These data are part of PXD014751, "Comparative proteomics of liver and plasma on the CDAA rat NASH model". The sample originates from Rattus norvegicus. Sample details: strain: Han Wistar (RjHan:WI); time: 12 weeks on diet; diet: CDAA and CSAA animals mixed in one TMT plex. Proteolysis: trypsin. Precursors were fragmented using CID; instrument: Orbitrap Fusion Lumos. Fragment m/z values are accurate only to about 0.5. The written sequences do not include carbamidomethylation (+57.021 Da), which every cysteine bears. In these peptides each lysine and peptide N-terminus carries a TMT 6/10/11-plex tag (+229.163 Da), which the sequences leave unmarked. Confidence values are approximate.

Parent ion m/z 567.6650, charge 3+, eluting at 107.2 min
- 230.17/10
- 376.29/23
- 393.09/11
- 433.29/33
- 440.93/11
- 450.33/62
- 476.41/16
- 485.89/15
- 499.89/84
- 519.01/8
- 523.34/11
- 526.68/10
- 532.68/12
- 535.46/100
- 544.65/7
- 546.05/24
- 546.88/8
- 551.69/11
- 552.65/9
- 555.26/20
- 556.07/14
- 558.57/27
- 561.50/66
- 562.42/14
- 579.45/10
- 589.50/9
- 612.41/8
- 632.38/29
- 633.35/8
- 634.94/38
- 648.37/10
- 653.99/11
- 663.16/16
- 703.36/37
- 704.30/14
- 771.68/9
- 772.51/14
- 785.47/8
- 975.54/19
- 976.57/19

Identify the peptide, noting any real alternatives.
ISFAHNVAAQGK [99%]

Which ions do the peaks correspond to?
535.46,b8++
499.89,b7++
561.50,y3+
450.33,b6++
634.94,b10++
703.36,y5+
433.29,y2+
632.38,y4+
376.29,y1+
562.42,y3+ 13C
704.30,y5+ 13C
648.37,b4+
633.35,y4+ 13C
785.47,b5+

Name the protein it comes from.
Rab GDP dissociation inhibitor beta (Gdi2, P50399), residues 337 to 348.

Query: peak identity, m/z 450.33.
That's b6++ at m/z 450.33, in other words the first 6 residues (ISFAHN), charge 2+.

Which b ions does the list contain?
b4, b5, b6, b7, b8 and b10.